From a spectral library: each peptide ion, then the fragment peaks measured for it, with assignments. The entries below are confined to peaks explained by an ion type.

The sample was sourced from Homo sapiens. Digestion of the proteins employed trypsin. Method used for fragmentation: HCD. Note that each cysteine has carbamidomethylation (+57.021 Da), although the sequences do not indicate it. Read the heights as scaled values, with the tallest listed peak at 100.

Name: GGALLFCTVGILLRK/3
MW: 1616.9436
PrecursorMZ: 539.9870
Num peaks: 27
115.0505 15 b2
120.0810 46 imm(F)
129.1024 14 y1-H2O
133.0436 14 imm(C(cam))
157.1336 15 int AL-CO
185.1285 10 int AL
186.0870 65 b3
199.1803 12 int LL-CO
227.1754 7 int LL
233.1648 21 int LF-CO
261.1591 7 int LF
271.1754 38 a4
299.1718 36 b4
308.1050 6 int FC
384.2618 12 a5
412.2540 6 b5
529.3818 19 y4
530.3186 47 y9^2+
603.8546 100 y10^2+
642.4655 6 y5
660.3965 82 y11^2+
699.4839 69 y6
716.9362 28 y12^2+
798.5526 16 y7
899.5995 40 y8
1059.6340 27 y9
1206.6915 7 y10
Certainty: 0.99

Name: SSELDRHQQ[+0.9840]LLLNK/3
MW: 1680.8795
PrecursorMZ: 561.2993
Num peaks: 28
129.1021 78 y1-H2O
130.0860 33 y1-NH3
147.0760 41 a2
147.1124 38 y1
157.0604 22 b2-H2O
175.0710 27 b2
244.1281 21 y2-NH3
261.1550 55 y2
286.1031 33 b3-H2O
304.1122 10 b3
374.2357 32 y3
477.2255 25 b8^2+
487.3242 23 y4
532.2919 10 y13^3+
541.7466 95 b9^2+
555.6290 21 precursor-NH3^3+
575.8380 20 y9^2+
598.2853 100 b10^2+
600.4070 9 y5
624.8448 9 y10-NH3^2+
633.3525 10 y10^2+
654.8296 35 b11^2+
681.3759 11 y11-NH3^2+
689.8964 28 y11^2+
745.9050 11 y12-NH3^2+
754.4189 30 y12^2+
797.9286 9 y13^2+
825.3868 26 b7
Certainty: 0.90
Also possible: SSELDRHQ[+0.9840]QLLLNK (0.05)